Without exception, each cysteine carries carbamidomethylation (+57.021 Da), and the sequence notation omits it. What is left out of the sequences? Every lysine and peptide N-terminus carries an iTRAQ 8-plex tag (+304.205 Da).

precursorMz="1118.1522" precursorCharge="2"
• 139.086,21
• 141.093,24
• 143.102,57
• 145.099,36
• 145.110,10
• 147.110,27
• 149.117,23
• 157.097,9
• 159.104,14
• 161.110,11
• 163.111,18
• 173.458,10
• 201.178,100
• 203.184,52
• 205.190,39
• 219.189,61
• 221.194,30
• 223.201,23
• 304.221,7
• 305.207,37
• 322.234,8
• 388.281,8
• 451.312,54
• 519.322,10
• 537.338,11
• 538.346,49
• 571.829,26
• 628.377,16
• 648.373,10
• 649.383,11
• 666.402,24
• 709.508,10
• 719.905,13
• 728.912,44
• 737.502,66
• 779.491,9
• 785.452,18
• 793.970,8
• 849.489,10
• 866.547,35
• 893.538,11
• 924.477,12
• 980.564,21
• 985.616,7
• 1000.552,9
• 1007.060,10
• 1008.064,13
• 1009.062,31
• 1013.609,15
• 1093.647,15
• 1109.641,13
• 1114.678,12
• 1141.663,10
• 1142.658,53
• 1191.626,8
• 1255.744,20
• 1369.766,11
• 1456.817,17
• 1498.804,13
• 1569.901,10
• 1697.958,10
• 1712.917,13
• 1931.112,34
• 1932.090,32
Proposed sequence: KEFEISNLQSK (prob. 50%) / KEFELSNLQSK (prob. 50%)
Assignments (top candidate): 451.31 y1, 538.35 y2, 666.40 y3, 779.49 y4, 893.54 y5, 980.56 y6, 1093.65 y7, 1369.77 y9, 1498.80 y10, 737.50 b1, 866.55 b2, 1013.61 b3, 1142.66 b4, 1255.74 b5, 628.38 b5^2+, 1456.82 b7, 728.91 b7^2+, 1569.90 b8, 785.45 b8^2+, 1697.96 b9, 849.49 b9^2+, 649.38 y3-17, 719.91 b7-18^2+, 709.51 a1, 985.62 a3, 1109.64 parent-17^2+

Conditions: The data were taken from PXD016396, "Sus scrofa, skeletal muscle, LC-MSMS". Organism(s): Sus scrofa domesticus. The enzyme used for digestion was trypsin. Acquired on Orbitrap Fusion with HCD.